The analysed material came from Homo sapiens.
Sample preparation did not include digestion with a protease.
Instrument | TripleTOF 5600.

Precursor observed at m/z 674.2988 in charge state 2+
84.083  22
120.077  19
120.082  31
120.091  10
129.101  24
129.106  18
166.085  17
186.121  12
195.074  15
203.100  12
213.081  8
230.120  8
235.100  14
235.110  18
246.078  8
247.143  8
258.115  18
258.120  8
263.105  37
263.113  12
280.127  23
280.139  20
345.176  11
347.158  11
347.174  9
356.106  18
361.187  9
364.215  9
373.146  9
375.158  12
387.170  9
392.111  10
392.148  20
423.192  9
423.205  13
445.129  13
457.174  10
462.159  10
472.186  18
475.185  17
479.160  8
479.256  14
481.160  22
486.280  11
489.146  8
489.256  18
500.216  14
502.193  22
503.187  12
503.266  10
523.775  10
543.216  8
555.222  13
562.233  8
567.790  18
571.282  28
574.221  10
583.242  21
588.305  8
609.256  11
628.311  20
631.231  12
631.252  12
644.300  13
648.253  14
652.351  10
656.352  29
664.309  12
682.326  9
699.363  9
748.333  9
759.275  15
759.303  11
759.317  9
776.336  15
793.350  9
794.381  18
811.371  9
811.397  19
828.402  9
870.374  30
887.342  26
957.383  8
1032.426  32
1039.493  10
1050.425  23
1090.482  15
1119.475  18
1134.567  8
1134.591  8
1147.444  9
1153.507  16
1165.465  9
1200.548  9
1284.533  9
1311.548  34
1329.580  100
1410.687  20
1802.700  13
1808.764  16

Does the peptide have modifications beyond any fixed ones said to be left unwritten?
No modifications to list.

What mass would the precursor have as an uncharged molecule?
1346.583 Da, from (m/z − 1.00728) × 2.

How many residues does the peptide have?
It has 10 residues.

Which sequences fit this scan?
QEDFEQKYNF - confident

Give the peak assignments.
{"120.082": "immonium F", "166.085": "y1", "263.105": "y2-NH3", "280.127": "y2", "356.106": "b3-NH3", "502.193": "b4-H2O", "571.282": "y4", "583.242": "b9-NH3^2", "631.231": "b5-H2O", "1090.482": "y8", "1165.465": "b9-NH3"}

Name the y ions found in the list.
y1, y2, y4 and y8.

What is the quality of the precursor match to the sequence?
Referenced to the computed m/z of 674.2962, the error is +3.8 ppm.